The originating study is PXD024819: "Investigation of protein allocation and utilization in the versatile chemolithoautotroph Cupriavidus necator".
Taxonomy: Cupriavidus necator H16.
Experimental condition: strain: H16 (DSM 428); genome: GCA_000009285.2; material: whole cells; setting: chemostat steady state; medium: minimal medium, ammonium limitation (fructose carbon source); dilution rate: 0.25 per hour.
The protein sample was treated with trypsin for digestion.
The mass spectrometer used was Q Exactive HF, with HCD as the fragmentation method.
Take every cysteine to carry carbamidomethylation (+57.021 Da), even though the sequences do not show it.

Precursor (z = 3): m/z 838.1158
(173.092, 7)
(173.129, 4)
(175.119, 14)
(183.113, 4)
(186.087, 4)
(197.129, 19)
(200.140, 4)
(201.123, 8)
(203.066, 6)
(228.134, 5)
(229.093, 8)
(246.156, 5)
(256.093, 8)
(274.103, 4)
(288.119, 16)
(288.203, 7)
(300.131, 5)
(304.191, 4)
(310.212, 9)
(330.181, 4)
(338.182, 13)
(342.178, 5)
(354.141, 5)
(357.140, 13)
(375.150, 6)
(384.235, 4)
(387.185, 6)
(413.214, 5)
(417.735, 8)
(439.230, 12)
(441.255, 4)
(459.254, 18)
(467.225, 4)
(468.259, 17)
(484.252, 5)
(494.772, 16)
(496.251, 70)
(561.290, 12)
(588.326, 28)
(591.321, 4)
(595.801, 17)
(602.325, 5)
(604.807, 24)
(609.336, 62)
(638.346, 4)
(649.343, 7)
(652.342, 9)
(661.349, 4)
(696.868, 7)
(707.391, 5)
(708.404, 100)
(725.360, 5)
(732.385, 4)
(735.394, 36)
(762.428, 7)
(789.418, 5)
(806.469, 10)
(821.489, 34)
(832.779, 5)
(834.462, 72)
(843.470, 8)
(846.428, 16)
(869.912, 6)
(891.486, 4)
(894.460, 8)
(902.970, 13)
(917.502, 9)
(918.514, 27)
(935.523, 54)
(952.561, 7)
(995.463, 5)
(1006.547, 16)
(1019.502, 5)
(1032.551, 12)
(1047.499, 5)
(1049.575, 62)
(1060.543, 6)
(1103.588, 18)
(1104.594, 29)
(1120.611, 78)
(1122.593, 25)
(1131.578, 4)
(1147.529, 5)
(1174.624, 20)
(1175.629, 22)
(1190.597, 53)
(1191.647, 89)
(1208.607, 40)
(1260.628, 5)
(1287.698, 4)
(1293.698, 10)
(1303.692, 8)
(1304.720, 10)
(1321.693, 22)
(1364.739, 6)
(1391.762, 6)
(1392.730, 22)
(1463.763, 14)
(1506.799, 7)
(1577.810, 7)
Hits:
  RNLGFFVTADSLAANNIVLGTYR, 0.99
Mods: none
Monoisotopic mass: 2511.3234 Da
Precursor mass error: +0.9 ppm
Explained intensity: 79%
Bond coverage: 20 of 22
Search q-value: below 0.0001
Taxon: Cupriavidus necator
Residues whose order the peaks leave open: R1-L3
Labelled peaks: 708.404 y6, 1191.647 y11, 1120.611 y10, 834.462 b7, 496.251 y4, 1049.575 y9, 609.336 y5, 1190.597 b11-H2O, 1208.607 b11, 735.394 b6, 821.489 y7, 588.326 b5, 604.807 b11^2, 1321.693 b12, 1175.629 y11-NH3 13C, 1392.730 b13, 1174.624 y11-NH3, 1103.588 y10-NH3, 459.254 b8-H2O^2, 595.801 b11-H2O^2, 468.259 b8^2, 1006.547 b9, 288.119 internal TAD, 494.772 b9-H2O^2, 846.428 b16^2, 175.119 y1, 1463.763 b14, 902.970 b17^2, 338.182 y2, 439.230 y3, 1032.551 y9-NH3, 561.290 b10^2, 806.469 a7, 1293.698 a12, 917.502 b8-H2O, 652.342 b12-H2O^2, 201.123 internal VT, 256.093 internal ADS-H2O, 894.460 b17-NH3^2, 229.093 internal NN, 417.735 b7^2, 1506.799 y14, 696.868 b13^2, 1577.810 b15, 173.092 internal TA, 203.066 internal DS, 375.150 internal TADS, 1364.739 a13, 387.185 internal VTAD, 1391.762 y13, 228.134 internal NL, 300.131 internal ANN, 413.214 internal ANNI, 342.178 internal NNI, 183.113 internal VT-H2O, 274.103 internal ADS, 384.235 b3, 661.349 b12^2, 173.129 internal VT-CO, 591.321 y5-H2O, 732.385 b14^2, 441.255 b4, 200.140 internal NL-CO, 1287.698 y12-NH3, 186.087 internal AN